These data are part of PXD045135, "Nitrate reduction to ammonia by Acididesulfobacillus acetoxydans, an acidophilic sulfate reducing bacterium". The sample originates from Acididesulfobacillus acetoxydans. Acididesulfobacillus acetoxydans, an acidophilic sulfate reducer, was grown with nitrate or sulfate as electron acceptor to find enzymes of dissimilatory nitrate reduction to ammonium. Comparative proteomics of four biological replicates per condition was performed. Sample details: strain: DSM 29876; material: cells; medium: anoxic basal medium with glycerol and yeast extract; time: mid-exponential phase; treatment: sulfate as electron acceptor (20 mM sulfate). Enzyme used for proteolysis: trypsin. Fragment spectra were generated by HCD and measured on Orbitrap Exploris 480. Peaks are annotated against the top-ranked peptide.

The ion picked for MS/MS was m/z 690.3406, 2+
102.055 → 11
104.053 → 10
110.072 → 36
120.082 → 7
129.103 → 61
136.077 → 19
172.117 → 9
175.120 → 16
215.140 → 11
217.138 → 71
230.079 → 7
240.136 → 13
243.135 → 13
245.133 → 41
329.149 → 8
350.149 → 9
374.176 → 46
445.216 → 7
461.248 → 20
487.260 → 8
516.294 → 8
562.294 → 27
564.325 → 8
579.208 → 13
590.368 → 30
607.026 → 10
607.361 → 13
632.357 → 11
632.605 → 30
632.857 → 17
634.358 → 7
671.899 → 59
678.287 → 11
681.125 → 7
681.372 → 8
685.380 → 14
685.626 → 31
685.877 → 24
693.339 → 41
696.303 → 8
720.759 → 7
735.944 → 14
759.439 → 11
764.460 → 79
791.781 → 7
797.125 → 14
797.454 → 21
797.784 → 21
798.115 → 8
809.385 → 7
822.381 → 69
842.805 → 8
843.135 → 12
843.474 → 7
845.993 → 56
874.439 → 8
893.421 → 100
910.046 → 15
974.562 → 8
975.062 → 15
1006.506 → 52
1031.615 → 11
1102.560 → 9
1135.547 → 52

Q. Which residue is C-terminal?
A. That is arginine (R).

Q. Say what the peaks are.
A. 175.120 [y1 +R] | 461.248 [y4 +GQT] | 562.294 [y5 +T] | 693.339 [y6 +M] | 822.381 [y7 +E] | 893.421 [y8 +A] | 1006.506 [y9 +L] | 1135.547 [y10 +E] | 245.133 [b2 +ML] | 374.176 [b3 +E] | 487.260 [b4 +L] | 217.138 [a2] | 445.216 [internal LAEM] | 102.055 [imm E] | 104.053 [imm M]

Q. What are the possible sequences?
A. MLELAEMTGQTR - secure, 99%

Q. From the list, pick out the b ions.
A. b2, b3 and b4.